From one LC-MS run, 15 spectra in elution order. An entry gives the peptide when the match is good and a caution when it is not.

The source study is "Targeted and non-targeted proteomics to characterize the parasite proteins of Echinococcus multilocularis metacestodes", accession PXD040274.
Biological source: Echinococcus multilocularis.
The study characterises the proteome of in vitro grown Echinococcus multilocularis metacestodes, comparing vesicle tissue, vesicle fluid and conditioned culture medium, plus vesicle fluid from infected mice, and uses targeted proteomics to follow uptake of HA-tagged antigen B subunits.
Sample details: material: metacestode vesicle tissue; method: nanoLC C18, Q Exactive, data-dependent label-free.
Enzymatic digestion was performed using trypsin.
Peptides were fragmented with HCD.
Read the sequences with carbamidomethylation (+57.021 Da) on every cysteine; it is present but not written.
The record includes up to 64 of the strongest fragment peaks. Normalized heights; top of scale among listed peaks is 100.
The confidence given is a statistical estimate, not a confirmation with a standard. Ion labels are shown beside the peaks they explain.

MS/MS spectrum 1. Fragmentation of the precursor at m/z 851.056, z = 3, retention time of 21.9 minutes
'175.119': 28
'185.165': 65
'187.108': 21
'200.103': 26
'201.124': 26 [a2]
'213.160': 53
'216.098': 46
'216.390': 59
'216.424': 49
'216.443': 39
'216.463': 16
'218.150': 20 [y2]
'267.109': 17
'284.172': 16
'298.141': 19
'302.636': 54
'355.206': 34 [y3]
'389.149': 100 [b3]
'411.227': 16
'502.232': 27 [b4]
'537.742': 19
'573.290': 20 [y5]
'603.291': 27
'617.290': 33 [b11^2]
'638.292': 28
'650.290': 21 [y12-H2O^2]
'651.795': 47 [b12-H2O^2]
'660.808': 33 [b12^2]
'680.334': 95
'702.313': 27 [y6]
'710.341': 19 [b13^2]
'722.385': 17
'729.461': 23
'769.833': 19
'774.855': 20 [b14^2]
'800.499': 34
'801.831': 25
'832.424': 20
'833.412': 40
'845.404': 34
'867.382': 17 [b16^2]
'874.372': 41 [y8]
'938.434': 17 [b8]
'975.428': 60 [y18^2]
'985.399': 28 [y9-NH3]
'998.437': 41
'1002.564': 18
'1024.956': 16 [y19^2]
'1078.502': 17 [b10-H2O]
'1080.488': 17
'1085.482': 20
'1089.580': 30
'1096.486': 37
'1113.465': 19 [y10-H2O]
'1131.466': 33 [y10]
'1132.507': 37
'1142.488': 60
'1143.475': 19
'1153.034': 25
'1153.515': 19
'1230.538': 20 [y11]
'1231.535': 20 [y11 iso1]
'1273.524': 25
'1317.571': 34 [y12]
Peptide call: LDCLVHEATGHSVEQGDESMHAK via the M+1 peak - 0.90
PTMs: only the fixed ones | Matched intensity: 37%

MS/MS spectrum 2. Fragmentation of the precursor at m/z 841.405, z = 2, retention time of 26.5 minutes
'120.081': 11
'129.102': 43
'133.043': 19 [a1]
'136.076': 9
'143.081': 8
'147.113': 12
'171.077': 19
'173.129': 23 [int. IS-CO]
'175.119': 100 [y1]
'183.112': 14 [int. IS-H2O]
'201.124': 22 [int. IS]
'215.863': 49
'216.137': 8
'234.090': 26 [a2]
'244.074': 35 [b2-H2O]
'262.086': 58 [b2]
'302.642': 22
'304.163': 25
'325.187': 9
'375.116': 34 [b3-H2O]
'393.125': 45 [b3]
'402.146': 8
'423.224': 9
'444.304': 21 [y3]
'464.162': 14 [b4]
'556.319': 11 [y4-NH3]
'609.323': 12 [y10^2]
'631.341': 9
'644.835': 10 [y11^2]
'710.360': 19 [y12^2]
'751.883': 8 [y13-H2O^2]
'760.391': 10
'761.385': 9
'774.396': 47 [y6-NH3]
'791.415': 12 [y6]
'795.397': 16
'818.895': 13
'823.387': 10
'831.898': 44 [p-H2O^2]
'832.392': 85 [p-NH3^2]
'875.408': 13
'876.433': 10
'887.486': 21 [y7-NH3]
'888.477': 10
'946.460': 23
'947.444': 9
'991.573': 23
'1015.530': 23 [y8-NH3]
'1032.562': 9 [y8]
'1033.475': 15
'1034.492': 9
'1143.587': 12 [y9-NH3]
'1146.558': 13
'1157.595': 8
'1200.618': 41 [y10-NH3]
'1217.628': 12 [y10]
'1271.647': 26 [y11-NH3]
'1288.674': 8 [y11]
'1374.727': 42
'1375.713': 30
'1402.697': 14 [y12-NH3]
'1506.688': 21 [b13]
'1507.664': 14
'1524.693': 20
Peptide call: CTMAGQQISMELRR via the M+1 peak - 0.99
PTMs: only the fixed ones | Matched intensity: 61%

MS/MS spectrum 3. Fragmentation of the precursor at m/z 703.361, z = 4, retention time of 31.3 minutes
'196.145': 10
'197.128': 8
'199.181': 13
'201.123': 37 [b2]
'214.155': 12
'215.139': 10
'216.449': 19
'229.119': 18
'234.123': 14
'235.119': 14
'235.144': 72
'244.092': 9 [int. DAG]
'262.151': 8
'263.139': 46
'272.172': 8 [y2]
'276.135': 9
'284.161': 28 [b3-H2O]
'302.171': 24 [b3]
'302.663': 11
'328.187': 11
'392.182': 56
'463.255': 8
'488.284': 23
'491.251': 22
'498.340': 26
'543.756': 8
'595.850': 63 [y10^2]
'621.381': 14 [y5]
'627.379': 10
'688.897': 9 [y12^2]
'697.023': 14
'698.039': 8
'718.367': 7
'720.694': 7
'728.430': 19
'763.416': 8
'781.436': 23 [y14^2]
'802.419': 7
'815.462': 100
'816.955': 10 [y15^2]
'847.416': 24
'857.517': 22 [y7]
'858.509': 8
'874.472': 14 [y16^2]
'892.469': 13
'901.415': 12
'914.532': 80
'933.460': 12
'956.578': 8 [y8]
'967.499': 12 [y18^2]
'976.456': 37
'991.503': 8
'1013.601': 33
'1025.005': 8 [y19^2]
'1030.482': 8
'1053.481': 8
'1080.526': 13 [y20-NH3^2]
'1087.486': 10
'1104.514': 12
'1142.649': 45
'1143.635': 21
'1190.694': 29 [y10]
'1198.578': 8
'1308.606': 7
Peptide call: SLTISMQDGEDAGQSVPHVHVHVLPR via the M+1 peak - 0.98
PTMs: none | Matched intensity: 26%

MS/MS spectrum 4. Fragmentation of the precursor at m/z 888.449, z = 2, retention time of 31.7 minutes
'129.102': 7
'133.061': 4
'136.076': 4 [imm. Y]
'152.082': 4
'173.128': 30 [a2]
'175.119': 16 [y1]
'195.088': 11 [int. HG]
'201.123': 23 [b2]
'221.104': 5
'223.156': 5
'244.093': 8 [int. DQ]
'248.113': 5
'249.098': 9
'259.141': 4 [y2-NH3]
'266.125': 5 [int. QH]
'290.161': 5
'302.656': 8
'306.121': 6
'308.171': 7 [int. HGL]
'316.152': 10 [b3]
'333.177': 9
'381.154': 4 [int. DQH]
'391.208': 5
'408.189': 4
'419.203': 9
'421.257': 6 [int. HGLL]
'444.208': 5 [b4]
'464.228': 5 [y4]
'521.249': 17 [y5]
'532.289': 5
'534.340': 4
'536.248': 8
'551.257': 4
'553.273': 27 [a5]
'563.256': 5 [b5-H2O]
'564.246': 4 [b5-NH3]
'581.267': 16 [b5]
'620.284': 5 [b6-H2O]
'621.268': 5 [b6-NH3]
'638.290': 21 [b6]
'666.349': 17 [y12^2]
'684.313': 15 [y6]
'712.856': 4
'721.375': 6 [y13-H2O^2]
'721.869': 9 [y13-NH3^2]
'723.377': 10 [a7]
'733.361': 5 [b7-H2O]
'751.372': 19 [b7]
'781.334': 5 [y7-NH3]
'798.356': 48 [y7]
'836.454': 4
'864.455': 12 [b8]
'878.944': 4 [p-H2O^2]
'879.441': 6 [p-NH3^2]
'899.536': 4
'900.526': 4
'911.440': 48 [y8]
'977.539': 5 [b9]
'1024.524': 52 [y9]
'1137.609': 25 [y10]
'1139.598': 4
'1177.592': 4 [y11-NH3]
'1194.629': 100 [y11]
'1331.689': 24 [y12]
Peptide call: SLDQHGLLINYGGMTR via the M+1 peak - 0.99
PTMs: none | Matched intensity: 84%

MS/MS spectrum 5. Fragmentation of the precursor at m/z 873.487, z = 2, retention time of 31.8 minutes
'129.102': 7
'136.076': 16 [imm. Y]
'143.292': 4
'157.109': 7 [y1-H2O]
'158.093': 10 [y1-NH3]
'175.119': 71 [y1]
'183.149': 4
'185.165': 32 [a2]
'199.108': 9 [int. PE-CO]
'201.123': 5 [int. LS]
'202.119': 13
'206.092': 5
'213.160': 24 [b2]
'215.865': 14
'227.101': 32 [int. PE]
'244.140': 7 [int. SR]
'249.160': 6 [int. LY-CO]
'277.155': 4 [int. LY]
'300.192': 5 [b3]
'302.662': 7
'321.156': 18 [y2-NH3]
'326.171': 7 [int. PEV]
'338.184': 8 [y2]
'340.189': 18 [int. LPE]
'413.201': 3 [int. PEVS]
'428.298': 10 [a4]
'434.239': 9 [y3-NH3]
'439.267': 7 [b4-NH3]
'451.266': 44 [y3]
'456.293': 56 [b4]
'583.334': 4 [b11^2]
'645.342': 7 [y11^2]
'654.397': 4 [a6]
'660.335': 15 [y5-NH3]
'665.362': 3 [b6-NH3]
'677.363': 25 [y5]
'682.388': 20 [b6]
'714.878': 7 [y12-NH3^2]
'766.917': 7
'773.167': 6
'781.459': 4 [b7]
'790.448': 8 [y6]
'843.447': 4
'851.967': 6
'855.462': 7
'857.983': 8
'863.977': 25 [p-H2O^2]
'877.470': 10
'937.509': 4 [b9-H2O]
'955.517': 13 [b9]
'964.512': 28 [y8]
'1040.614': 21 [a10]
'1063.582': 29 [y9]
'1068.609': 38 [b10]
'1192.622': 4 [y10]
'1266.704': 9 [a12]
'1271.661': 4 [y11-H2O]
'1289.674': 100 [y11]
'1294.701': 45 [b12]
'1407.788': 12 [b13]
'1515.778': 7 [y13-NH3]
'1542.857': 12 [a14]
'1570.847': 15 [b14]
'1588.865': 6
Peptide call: VLSRPEVSSLPELYR via the M+1 peak - 0.99
PTMs: none | Matched intensity: 89%

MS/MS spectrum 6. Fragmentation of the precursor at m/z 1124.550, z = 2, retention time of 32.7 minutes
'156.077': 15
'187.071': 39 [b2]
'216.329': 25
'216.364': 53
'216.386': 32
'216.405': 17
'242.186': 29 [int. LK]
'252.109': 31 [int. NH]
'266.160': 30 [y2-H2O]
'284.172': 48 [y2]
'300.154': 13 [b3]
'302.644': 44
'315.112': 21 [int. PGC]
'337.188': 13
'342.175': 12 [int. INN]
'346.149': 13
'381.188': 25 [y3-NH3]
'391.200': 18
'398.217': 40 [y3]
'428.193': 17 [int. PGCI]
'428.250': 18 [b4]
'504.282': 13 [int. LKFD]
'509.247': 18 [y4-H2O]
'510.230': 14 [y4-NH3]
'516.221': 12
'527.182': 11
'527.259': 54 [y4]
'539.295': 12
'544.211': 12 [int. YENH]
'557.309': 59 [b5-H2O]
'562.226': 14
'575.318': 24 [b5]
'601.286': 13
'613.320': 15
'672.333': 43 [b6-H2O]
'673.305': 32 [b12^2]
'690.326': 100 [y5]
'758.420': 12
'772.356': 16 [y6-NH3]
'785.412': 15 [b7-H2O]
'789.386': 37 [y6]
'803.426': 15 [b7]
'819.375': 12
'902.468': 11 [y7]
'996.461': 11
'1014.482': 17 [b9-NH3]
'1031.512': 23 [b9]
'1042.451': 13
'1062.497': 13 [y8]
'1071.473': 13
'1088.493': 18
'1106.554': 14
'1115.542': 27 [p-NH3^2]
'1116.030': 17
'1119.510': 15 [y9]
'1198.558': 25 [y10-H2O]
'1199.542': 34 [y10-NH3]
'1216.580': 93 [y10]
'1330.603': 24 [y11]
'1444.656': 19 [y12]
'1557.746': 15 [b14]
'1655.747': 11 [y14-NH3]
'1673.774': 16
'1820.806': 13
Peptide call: EGLKFDINNPGCIVYENHK via the M+1 peak - 0.99
PTMs: only the fixed ones | Matched intensity: 71%

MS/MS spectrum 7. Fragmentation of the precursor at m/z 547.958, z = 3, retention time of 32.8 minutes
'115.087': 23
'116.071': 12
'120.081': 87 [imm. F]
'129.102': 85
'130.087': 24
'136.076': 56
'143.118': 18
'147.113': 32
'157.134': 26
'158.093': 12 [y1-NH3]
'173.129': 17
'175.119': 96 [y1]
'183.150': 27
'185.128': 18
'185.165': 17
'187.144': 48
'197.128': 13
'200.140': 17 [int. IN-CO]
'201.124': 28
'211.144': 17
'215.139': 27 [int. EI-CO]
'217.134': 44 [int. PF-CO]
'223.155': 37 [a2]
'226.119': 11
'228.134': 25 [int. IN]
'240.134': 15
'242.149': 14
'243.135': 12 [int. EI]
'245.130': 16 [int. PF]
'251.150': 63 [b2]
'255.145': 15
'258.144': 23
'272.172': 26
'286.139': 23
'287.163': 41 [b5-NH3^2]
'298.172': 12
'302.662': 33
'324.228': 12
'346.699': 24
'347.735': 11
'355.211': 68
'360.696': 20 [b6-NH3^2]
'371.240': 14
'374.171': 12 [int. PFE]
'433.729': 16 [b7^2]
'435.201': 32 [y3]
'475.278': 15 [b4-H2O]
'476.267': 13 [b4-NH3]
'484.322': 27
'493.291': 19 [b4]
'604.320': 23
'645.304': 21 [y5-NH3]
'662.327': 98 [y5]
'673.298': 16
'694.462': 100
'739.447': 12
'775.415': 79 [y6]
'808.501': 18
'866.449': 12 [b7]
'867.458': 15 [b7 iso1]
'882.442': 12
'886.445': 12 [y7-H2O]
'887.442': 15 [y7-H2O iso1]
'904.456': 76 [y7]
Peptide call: HLKNPFEINLMER via the M+1 peak - 0.99
PTMs: none | Matched intensity: 49%

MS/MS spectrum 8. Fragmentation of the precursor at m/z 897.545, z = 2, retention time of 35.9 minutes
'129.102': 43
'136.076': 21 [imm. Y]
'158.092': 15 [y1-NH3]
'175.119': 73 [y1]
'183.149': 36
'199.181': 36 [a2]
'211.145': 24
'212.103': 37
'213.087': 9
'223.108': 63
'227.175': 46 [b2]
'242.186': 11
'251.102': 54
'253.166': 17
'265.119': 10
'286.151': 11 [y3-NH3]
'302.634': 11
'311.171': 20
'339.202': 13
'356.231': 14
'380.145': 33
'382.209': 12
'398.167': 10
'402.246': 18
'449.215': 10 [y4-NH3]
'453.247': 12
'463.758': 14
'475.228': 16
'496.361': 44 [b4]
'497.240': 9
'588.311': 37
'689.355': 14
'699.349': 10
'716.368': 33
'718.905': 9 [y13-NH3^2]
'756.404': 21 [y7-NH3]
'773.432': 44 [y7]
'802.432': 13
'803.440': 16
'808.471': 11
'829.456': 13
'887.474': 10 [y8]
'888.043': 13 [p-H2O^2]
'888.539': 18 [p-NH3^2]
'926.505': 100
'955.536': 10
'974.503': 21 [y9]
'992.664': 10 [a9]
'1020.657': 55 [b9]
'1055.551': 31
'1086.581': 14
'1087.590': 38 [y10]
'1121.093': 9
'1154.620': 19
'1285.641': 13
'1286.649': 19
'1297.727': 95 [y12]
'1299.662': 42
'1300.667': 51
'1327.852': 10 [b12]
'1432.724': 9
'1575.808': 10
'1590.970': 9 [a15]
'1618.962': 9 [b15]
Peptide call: ILIRPIISNPPLYGAR via the M+1 peak - 0.99
PTMs: none | Matched intensity: 39%

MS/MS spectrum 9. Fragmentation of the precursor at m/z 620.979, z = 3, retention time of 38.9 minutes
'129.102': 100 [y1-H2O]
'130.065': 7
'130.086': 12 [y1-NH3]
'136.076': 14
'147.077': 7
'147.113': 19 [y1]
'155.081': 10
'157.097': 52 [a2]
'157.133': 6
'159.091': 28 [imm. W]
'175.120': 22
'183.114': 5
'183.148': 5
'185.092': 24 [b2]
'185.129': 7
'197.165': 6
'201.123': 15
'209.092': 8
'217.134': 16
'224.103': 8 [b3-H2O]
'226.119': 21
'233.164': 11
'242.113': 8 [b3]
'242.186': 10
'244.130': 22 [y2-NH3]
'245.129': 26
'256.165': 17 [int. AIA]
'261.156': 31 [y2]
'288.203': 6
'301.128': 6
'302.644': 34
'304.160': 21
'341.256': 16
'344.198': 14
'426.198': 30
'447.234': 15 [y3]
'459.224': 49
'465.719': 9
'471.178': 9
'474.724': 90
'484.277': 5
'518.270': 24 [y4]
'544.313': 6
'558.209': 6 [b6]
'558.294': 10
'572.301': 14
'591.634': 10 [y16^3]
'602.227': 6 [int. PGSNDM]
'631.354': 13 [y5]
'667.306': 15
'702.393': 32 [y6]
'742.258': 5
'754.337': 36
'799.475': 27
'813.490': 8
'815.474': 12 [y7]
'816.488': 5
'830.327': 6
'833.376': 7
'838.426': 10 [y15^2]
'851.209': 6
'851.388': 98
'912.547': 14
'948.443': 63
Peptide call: SPGSNDMLDKLAIAWNK via the M+1 peak - 0.85
PTMs: none | Matched intensity: 36%

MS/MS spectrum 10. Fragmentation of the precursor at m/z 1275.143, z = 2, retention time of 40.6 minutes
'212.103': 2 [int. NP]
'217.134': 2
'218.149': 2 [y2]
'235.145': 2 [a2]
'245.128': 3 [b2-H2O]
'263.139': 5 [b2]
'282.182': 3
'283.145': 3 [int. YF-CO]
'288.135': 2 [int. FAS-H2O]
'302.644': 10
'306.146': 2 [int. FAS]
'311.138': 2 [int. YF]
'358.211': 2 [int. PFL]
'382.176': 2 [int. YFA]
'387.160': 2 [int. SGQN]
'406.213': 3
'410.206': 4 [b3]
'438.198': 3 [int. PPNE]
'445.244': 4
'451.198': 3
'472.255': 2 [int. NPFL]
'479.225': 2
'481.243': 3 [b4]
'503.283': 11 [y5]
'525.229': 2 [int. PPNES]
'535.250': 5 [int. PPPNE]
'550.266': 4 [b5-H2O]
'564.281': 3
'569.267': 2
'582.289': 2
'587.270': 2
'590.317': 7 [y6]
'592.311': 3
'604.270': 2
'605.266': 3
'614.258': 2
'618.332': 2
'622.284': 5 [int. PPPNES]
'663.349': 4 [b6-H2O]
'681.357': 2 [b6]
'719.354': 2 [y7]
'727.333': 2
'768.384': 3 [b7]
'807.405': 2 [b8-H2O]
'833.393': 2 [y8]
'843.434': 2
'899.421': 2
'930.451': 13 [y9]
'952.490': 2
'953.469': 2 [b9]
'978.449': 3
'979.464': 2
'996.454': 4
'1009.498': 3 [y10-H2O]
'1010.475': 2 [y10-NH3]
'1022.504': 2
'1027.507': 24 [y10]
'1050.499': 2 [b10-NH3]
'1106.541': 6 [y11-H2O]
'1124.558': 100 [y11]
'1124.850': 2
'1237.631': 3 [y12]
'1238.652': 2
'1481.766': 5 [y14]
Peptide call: VYFASLSGQNPFLPPPNESPSTAK via the M+1 peak - 0.99
PTMs: none | Matched intensity: 78%

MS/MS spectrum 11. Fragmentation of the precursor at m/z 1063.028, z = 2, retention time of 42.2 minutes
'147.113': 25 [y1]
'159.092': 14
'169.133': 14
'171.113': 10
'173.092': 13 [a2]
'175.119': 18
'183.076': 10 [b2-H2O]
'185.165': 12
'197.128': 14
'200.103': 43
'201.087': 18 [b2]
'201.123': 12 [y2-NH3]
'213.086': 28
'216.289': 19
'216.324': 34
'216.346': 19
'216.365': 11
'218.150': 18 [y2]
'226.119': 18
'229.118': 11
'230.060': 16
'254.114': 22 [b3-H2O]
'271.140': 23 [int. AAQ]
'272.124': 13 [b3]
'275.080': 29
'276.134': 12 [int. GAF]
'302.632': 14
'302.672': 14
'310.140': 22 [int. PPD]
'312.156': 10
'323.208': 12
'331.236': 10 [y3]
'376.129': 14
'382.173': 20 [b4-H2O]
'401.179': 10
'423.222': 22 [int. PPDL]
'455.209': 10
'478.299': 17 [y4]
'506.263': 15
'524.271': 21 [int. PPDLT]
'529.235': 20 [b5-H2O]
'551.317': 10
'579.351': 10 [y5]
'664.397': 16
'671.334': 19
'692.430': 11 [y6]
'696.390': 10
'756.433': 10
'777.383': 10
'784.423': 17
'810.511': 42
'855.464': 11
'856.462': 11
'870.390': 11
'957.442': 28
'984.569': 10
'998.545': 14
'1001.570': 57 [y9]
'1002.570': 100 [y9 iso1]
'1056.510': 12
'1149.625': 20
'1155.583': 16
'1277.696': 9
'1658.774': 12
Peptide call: EAAQFANN(deam)GAFPPDLTFIAK via the M+2 peak - 0.70 / EAAQFAN(deam)NGAFPPDLTFIAK via the M+2 peak - 0.20

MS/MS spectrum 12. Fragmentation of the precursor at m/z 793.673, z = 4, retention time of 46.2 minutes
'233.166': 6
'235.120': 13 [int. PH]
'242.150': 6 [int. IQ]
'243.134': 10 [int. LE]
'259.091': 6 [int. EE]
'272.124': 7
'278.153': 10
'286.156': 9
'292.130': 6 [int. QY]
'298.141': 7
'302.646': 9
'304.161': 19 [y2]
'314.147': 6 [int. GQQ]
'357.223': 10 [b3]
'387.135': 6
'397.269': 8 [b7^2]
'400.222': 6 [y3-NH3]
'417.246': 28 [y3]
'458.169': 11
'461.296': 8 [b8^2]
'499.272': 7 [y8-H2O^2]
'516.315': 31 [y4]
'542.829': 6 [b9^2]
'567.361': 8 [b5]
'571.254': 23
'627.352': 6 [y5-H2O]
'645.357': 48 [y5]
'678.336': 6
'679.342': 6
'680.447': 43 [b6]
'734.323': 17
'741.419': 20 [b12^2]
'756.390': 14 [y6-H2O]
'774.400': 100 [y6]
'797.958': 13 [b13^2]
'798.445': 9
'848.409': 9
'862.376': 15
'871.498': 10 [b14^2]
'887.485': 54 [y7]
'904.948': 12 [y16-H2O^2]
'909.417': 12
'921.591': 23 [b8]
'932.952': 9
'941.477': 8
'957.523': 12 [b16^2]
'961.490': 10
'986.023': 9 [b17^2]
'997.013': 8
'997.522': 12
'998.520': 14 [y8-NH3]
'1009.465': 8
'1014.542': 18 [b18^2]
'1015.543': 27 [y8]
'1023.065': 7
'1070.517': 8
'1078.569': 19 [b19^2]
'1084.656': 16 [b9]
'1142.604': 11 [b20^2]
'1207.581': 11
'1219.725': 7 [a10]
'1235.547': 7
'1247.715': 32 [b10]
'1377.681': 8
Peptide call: SLRPLLIQYYPHIFGDGGQQLEEVLER via the M+1 peak - 0.99
PTMs: none | Matched intensity: 73%

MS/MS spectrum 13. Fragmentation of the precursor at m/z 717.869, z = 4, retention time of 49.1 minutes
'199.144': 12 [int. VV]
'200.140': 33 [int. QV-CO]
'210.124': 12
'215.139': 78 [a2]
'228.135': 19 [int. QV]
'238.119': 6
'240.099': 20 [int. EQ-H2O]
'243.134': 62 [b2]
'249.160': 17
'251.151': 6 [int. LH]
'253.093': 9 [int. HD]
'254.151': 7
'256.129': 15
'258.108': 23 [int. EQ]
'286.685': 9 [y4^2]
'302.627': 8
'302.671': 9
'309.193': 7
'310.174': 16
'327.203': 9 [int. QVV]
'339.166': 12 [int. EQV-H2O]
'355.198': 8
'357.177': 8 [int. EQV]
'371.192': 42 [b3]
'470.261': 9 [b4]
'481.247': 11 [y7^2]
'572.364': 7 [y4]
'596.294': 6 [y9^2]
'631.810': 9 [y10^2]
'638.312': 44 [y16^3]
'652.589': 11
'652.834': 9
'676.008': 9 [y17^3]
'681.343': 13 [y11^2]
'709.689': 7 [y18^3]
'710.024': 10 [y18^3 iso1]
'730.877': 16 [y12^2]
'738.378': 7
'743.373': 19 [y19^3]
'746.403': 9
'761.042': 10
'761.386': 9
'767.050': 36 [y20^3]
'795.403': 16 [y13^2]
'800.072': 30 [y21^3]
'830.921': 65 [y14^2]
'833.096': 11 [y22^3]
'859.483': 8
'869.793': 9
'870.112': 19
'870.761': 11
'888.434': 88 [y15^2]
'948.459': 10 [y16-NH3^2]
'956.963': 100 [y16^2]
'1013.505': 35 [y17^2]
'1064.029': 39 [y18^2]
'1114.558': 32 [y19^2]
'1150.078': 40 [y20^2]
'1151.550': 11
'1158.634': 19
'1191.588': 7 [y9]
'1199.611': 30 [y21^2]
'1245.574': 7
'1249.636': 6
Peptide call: IEQVVATTLHDAEVVATEMEELRQR via the M+1 peak - 0.99
PTMs: none | Matched intensity: 81%

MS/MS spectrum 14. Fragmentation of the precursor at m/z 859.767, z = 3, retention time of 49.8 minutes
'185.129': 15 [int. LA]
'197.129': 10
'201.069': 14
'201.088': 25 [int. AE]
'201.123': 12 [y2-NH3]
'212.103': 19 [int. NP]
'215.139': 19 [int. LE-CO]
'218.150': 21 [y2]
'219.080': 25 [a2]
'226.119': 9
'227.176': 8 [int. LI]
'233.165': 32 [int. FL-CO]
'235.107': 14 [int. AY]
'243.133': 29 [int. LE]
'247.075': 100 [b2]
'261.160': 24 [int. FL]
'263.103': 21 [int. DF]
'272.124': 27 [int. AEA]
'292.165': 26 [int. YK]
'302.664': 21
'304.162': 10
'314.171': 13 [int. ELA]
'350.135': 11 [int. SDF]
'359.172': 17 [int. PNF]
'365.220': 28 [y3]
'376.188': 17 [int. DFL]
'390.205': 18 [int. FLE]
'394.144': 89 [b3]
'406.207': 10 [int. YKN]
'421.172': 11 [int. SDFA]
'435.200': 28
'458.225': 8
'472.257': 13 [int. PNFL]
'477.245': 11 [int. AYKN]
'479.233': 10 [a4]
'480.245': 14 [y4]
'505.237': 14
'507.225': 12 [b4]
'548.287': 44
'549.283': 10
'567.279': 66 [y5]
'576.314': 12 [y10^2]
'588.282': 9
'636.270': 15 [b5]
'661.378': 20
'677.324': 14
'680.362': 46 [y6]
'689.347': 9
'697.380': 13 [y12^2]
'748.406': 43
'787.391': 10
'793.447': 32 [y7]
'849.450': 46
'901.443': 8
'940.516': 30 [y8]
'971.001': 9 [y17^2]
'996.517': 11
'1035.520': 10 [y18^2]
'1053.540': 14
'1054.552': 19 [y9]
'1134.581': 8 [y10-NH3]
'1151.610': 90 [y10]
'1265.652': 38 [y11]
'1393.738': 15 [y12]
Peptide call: MDFLELAEAYKNPNFLISDFAK via the M+1 peak - 0.99
PTMs: none | Matched intensity: 76%

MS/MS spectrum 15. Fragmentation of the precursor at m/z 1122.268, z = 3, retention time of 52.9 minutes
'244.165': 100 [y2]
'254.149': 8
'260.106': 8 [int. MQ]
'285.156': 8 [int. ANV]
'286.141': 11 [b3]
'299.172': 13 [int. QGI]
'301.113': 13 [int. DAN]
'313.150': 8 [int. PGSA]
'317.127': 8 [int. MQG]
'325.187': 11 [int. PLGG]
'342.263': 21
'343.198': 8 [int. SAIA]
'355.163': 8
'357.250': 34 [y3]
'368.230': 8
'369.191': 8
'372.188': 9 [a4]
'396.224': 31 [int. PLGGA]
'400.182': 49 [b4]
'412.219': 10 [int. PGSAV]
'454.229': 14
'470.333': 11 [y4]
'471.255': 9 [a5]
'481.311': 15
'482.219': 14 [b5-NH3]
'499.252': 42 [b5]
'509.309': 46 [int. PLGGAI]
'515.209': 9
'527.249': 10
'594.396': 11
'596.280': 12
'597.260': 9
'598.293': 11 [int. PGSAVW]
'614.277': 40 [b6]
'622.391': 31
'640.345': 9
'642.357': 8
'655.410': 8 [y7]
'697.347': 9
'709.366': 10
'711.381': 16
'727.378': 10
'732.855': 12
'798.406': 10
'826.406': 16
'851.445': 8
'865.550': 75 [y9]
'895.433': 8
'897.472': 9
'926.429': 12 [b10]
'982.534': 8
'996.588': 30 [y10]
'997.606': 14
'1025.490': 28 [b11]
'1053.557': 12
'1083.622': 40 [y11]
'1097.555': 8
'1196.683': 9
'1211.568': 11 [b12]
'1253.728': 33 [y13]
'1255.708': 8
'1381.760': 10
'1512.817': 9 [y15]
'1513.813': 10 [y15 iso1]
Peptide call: VDANVDPGSAVWISAIALAMQGISMPLGGAILPK via the M+2 peak - 0.85
PTMs: none | Matched intensity: 68%